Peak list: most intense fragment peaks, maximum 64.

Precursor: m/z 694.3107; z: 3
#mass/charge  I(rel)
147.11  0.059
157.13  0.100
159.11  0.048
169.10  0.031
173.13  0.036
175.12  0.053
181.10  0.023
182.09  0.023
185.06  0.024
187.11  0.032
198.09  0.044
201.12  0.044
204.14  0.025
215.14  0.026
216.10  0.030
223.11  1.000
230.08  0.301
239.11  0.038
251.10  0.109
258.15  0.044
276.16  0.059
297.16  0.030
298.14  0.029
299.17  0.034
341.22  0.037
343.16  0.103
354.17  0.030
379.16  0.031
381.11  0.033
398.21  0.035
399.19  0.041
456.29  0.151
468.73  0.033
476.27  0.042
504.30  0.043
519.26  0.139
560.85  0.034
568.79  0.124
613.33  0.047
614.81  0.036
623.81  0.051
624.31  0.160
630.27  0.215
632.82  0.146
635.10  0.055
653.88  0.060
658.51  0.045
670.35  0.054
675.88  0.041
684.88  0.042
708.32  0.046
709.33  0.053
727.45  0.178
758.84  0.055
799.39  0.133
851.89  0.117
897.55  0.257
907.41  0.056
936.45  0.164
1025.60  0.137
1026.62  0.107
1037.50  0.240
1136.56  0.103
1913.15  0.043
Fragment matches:
- 147.11: y1 +K
- 276.16: y2 +E
- 476.27: y4 +TV
- 613.33: y5 +H
- 670.35: y6 +G
- 799.39: y7 +E
- 936.45: y8 +H
- 468.73: y8++
- 1037.50: y9 +T
- 519.26: y9++
- 1136.56: y10 +V
- 568.79: y10++
- 632.82: y11++ +Q
- 708.32: y12++ +C[Trioxidation]
- 758.84: y13++ +T
- 851.89: y15++ +SV
- 251.10: b2 +SY
- 379.16: b3 +Q
- 258.15: y2-H2O
- 623.81: y11-H2O++
- 624.31: y11-NH3++
- 907.41: y16-NH3++
- 223.11: a2
- 159.11: int. SV-CO
- 169.10: int. SV-H2O
- 173.13: int. VT-CO
- 187.11: int. SV
- 198.09: int. QS-H2O
- 201.12: int. VT
- 216.10: int. QS
- 239.11: int. TH
- 381.11: int. TC[Trioxidation]Q
Candidates, best first:
1. SYQSVTC[Trioxidation]QVTHEGHTVEK	very likely, 90%
PTMs: trioxidation on C7
Monoisotopic mass: 2079.9167 Da
Mass error: -3.1 ppm
Precursor neutral mass: 2079.910 Da
Order not fixed by the main ion series: S1-Y2, S4-V5, T15-V16

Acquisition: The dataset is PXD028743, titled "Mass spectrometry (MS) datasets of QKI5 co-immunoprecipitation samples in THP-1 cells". Source organism: Homo sapiens. Sample conditions: strain: THP-1; material: nuclear lysate; treatment: IgG control immunoprecipitation. Protease used: trypsin. Tandem mass spectra were obtained on Q Exactive by means of HCD fragmentation.